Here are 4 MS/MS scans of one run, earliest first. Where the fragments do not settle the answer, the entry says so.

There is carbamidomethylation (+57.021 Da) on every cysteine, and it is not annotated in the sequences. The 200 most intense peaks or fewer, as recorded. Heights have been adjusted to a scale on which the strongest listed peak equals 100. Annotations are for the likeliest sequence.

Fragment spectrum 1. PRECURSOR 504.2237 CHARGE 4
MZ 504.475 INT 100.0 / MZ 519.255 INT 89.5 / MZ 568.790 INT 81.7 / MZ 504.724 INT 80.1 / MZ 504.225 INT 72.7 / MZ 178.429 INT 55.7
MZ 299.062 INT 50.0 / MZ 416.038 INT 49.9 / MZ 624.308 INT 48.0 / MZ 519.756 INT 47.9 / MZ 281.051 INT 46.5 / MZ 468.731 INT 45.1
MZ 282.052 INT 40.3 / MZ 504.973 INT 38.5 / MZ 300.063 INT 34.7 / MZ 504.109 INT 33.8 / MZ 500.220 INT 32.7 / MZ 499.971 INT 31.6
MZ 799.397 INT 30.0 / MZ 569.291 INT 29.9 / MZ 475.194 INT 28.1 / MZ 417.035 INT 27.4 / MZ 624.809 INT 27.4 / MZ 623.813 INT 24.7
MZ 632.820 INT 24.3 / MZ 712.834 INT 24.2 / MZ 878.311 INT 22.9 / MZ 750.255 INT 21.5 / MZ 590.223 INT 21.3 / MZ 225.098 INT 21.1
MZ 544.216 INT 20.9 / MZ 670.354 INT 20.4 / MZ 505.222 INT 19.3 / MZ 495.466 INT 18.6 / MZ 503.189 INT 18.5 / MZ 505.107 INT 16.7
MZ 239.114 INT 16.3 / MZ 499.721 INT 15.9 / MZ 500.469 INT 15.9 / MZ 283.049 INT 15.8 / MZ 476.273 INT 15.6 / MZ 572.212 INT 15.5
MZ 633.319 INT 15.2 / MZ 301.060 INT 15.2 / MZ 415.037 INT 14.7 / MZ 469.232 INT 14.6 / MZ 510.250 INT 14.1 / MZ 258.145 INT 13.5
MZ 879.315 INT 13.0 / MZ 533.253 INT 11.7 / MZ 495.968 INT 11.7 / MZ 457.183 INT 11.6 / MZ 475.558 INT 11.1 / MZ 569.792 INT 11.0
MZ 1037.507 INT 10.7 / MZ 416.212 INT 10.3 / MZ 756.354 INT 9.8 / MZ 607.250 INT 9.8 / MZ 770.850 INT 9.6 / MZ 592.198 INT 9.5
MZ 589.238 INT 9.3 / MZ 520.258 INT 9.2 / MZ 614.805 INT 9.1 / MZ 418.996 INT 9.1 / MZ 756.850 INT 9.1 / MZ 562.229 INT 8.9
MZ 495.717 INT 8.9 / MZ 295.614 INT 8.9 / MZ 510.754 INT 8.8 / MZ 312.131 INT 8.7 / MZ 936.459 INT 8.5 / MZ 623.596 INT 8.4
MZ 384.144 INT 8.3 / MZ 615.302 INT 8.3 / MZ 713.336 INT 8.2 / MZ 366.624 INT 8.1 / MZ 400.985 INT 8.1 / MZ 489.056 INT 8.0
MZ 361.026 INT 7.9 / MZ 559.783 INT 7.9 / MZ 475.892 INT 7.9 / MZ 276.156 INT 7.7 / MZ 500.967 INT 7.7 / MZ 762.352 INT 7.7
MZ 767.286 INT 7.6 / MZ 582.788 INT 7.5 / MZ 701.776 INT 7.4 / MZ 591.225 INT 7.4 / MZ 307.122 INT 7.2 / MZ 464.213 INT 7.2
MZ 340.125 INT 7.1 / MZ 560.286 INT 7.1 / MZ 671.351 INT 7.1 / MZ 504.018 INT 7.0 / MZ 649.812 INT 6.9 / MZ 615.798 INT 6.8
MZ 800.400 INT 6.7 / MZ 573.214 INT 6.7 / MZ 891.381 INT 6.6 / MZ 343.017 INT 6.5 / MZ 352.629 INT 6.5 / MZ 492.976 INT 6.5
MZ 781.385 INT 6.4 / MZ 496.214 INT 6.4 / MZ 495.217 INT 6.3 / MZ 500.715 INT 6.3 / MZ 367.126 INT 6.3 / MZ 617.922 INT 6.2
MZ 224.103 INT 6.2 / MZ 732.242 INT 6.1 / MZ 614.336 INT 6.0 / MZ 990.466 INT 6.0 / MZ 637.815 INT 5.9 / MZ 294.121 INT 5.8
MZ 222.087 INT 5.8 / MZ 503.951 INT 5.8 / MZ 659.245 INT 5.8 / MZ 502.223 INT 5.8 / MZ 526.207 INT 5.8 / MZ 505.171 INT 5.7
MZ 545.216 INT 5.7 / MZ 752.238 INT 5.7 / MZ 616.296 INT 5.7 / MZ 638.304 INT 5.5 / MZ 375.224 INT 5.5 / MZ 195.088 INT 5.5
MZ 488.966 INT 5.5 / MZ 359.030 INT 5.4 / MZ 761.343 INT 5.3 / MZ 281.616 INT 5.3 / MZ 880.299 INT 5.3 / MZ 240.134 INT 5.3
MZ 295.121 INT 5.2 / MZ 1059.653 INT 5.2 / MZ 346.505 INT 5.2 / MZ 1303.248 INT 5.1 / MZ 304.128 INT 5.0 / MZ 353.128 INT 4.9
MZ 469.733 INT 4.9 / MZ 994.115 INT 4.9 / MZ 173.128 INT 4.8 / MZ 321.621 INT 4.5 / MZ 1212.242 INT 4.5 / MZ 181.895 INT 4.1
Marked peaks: 276.156 is y2 | 375.224 is y3 | 476.273 is y4 | 670.354 is y6 | 799.397 is y7 | 936.459 is y8 | 468.731 is y8²⁺ | 1037.507 is y9 | 519.255 is y9²⁺ | 346.505 is y9³⁺ | 568.790 is y10²⁺ | 632.820 is y11²⁺ | 712.834 is y12²⁺ | 475.558 is y12³⁺ | 225.098 is b2 | 312.131 is b3 | 475.194 is b4 | 590.223 is b5 | 295.614 is b5²⁺ | 750.255 is b6 | 878.311 is b7 | 258.145 is y2-H2O | 781.385 is y7-H2O | 510.250 is y9-H2O²⁺ | 559.783 is y10-H2O²⁺ | 623.813 is y11-H2O²⁺ | 624.308 is y11-NH3²⁺ | 761.343 is y13-H2O²⁺ | 294.121 is b3-H2O | 457.183 is b4-H2O | 572.212 is b5-H2O | 732.242 is b6-H2O | 366.624 is b6-H2O²⁺ | 562.229 is a5 | 499.721 is prec-H2O⁴⁺ | 499.971 is prec-NH3⁴⁺ | 504.225 is prec⁴⁺ | 195.088 is GH internal | 239.114 is TH internal | 367.126 is b6-H2O²⁺ iso1 | 469.232 is y8²⁺ iso1 | 469.733 is y8²⁺ iso2 | 475.892 is y12³⁺ iso1 | 500.220 is prec-NH3⁴⁺ iso1 | 500.469 is prec-NH3⁴⁺ iso2 | 500.715 is prec-NH3⁴⁺ iso3 | 504.475 is prec⁴⁺ iso1 | 504.724 is prec⁴⁺ iso2 | 504.973 is prec⁴⁺ iso3 | 510.754 is y9-H2O²⁺ iso1 | 519.756 is y9²⁺ iso1 | 520.258 is y9²⁺ iso2 | 560.286 is y10-H2O²⁺ iso1 | 569.291 is y10²⁺ iso1 | 569.792 is y10²⁺ iso2 | 573.214 is b5-H2O iso1 | 591.225 is b5 iso1 | 624.809 is y11-NH3²⁺ iso1 | 633.319 is y11²⁺ iso1 | 713.336 is y12²⁺ iso1 | 800.400 is y7 iso1 | 879.315 is b7 iso1
Candidate peptides:
  HSSYS(fo)CQVTHEGHTVEK, probable, 90%

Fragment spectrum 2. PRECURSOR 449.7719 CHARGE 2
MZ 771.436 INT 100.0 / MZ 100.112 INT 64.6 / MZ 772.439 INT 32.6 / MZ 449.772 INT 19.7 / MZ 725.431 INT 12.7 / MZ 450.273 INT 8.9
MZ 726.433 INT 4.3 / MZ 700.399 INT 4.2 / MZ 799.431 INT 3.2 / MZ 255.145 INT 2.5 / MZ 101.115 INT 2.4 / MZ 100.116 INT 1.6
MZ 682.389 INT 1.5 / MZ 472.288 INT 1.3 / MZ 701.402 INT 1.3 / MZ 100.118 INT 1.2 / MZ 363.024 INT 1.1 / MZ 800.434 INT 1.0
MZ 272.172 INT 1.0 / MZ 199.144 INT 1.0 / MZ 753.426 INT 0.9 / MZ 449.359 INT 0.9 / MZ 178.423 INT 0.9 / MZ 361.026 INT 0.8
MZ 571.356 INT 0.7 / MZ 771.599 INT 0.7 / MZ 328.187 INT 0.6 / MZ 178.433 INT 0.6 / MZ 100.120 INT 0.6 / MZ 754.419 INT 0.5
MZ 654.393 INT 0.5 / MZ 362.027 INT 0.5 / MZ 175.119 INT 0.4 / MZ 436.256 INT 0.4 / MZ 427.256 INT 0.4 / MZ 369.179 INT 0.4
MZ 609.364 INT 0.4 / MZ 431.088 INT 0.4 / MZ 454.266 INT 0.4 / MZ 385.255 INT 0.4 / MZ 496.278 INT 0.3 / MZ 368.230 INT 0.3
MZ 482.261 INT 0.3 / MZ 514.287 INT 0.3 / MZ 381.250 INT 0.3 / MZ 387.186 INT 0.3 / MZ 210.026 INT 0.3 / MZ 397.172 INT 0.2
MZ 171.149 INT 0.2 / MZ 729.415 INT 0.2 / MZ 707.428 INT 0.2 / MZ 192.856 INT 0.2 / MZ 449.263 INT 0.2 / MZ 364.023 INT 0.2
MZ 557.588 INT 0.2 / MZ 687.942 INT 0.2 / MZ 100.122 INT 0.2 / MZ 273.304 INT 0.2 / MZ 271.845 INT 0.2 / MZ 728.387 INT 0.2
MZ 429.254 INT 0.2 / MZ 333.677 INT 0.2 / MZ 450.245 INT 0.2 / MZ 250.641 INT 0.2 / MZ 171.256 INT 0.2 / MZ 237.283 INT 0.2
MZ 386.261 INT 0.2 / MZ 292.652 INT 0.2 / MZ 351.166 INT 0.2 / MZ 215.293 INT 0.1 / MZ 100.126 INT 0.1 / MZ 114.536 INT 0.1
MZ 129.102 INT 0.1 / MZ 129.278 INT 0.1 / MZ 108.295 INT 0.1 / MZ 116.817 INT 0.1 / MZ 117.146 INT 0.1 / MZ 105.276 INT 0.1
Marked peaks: 175.119 is y1 | 272.172 is y2 | 385.255 is y3 | 472.288 is y4 | 427.256 is b4 | 514.287 is b5 | 255.145 is y2-NH3 | 368.230 is y3-NH3 | 292.652 is y5-NH3²⁺ | 496.278 is b5-H2O | 609.364 is b6-H2O | 449.772 is prec²⁺ | 386.261 is y3 iso1 | 450.273 is prec²⁺ iso1
Candidate peptides:
  LLAESLPR, favoured, 70%

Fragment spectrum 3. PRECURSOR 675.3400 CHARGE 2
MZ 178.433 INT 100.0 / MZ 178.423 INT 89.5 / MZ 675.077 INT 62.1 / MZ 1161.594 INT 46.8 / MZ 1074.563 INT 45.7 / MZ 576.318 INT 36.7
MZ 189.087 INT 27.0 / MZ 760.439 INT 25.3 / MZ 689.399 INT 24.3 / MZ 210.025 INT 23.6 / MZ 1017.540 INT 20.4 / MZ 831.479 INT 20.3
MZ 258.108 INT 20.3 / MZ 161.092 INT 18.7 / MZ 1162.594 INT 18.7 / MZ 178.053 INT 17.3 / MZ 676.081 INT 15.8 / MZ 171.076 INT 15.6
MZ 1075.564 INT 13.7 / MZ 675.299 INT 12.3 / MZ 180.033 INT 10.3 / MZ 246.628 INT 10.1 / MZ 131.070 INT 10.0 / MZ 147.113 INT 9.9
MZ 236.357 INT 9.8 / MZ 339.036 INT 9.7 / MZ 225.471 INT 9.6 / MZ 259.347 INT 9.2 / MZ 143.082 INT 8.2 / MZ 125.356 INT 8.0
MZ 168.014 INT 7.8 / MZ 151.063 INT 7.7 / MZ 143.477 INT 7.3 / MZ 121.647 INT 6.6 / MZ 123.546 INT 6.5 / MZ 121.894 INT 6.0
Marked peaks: 147.113 is y1 | 576.318 is y5 | 689.399 is y6 | 760.439 is y7 | 831.479 is y8 | 1017.540 is y10 | 1074.563 is y11 | 1161.594 is y12 | 189.087 is b2 | 171.076 is b2-H2O | 258.108 is b3-H2O | 161.092 is a2 | 143.082 is AA internal | 1075.564 is y11 iso1 | 1162.594 is y12 iso1
Candidate peptides:
  STSGGT(fo)AALGCLVK, probable, 90%

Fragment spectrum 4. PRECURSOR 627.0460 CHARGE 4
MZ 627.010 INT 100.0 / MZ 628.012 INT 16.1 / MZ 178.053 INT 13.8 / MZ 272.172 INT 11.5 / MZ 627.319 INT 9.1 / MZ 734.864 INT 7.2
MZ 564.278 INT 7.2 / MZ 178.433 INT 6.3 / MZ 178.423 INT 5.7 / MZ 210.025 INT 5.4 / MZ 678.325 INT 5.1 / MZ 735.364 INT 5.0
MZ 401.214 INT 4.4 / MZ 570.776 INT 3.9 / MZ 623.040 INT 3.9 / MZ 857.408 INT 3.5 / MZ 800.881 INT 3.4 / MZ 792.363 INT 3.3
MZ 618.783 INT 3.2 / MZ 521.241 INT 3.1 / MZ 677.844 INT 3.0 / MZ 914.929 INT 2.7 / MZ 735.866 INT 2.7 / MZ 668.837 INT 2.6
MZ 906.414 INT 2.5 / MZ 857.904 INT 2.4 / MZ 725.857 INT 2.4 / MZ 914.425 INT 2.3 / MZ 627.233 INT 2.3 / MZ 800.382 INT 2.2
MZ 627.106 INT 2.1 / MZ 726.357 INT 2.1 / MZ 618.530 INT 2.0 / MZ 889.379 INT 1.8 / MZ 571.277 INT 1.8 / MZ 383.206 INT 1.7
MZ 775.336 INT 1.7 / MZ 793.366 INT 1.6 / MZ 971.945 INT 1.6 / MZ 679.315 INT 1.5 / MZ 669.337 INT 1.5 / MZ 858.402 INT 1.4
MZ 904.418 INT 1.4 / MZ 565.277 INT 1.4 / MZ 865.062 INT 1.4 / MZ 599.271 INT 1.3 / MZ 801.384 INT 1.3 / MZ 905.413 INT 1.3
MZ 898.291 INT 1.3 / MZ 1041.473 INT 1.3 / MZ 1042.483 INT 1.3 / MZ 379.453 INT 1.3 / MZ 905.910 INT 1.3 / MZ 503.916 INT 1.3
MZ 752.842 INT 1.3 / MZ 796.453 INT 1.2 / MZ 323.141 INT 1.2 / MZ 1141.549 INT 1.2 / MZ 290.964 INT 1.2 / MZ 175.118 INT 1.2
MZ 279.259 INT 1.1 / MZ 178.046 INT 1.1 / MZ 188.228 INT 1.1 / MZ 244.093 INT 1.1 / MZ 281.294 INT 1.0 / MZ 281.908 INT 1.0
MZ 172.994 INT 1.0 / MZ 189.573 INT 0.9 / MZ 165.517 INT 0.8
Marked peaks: 175.118 is y1 | 272.172 is y2 | 401.214 is y3 | 564.278 is y4 | 678.325 is y5 | 792.363 is y6 | 906.414 is y7 | 244.093 is b2 | 904.418 is b7 | 1041.473 is b8 | 521.241 is b8²⁺ | 570.776 is b9²⁺ | 677.844 is b11²⁺ | 734.864 is b12²⁺ | 800.382 is b13²⁺ | 857.408 is b14²⁺ | 914.425 is b15²⁺ | 383.206 is y3-H2O | 775.336 is y6-NH3 | 889.379 is y7-NH3 | 668.837 is b11-H2O²⁺ | 725.857 is b12-H2O²⁺ | 565.277 is y4 iso1 | 571.277 is b9²⁺ iso1 | 669.337 is b11-H2O²⁺ iso1 | 726.357 is b12-H2O²⁺ iso1 | 735.364 is b12²⁺ iso1 | 735.866 is b12²⁺ iso2 | 793.366 is y6 iso1 | 800.881 is b13²⁺ iso1 | 801.384 is b13²⁺ iso2 | 857.904 is b14²⁺ iso1 | 858.402 is b14²⁺ iso2 | 914.929 is b15²⁺ iso1 | 1042.483 is b8 iso1
Candidate peptides:
  DQT(fo)IRFDHVITNMNNNYEPR, favoured, 80%
  (fo)-DQTIRFDHVITNMNNNYEPR, outside chance, 5%

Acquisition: The specimen is from Homo sapiens. Sample details: material: synovial fluid, immunoprecipitated; clinical group: rheumatoid arthritis. Protease for the digest: trypsin. The measurements used Orbitrap Fusion Lumos as the mass spectrometer and HCD for fragmentation.